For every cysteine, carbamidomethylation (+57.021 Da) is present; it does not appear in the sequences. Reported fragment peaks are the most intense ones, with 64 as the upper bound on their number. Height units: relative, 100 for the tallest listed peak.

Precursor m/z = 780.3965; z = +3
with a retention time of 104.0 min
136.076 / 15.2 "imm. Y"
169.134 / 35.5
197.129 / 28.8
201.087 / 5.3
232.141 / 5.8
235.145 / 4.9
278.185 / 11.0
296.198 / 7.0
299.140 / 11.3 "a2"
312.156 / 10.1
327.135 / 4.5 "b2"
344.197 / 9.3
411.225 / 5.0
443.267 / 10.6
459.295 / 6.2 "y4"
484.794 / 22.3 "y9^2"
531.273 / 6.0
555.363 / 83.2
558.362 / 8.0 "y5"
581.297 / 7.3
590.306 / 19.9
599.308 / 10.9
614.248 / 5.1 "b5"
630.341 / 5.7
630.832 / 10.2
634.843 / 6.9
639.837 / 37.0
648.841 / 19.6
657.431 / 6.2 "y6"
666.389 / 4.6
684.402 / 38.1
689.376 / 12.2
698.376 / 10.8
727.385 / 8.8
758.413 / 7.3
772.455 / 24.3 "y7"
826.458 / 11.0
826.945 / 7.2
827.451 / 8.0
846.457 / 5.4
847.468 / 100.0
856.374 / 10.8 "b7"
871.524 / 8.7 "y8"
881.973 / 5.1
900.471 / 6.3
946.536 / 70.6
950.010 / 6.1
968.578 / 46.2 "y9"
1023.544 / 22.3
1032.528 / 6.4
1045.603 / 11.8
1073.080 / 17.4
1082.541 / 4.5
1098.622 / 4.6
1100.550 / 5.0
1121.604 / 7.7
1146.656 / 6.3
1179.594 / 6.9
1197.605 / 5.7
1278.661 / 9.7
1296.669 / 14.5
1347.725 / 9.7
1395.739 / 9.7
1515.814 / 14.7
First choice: YYADTIELSDAEPVDVVQALK [90%]
Chemical formula: C105H163N23O37; Calculated monoisotopic mass: 2338.1580 Da; Mass error: +4.1 ppm; Protein: Inositol-3-phosphate synthase (ino1, P9WKI1); Location: 115-135; Species: Mycobacterium tuberculosis; Observed mass: 2338.168 Da; Stretches of unproven order: A3-T5, I6-E7, L8-E12, Q18-K21
Further peaks fit a co-eluting peptide: VPVFVFHPAGGSTVVYEPLLGR, charge 3, m/z 781.10; its peaks: 197.129 b2; 232.141 y2; 296.198 b3; 443.267 b4; 555.363 y5; 684.402 y6; 826.458 b7; 847.468 y7; 946.536 y8; 1045.603 y9; 1146.656 y10; 1296.669 b13; 1347.725 y13; 1395.739 b14; 1515.814 y15

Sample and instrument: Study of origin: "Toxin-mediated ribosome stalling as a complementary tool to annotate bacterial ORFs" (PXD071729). The sample was obtained from Mycobacterium tuberculosis H37Rv. Cleavage enzyme: trypsin. Which instrument? Orbitrap Eclipse.